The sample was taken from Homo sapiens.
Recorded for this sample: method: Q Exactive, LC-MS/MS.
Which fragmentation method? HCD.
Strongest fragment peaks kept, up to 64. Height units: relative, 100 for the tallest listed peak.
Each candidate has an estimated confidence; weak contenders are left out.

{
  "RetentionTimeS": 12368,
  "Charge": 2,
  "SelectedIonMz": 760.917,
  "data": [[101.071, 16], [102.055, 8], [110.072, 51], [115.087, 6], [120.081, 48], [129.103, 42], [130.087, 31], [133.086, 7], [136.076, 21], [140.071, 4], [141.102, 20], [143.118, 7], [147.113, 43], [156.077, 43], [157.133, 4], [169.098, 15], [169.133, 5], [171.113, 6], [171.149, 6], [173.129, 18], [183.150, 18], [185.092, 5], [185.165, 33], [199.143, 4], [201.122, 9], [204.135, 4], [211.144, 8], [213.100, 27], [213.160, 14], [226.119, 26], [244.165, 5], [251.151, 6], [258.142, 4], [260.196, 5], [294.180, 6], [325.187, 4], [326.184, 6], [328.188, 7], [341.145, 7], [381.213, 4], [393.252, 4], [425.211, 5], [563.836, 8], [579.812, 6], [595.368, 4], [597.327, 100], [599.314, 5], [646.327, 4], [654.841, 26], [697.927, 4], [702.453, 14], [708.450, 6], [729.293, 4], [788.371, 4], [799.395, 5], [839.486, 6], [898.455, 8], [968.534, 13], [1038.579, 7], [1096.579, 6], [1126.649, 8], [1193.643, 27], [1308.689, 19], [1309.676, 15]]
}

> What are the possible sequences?
LVDPQEMLRLLGH
Confidence: confident

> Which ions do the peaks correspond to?
101.071 immonium Q; 102.055 immonium E; 110.072 immonium H; 143.118 internal LG-CO; 156.077 y1; 171.113 internal LG; 185.165 a2; 213.100 y2; 213.160 b2; 226.119 internal PQ; 326.184 y3; 328.188 b3; 341.145 internal DPQ; 595.368 y5; 597.327 y10++; 646.327 y11-NH3++; 654.841 y11++; 708.450 y6; 839.486 y7; 968.534 y8; 1096.579 y9; 1193.643 y10; 1308.689 y11

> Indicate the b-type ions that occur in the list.
b2 and b3.

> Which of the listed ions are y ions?
y1, y2, y3, y5, y6, y7, y8, y9, y10 and y11.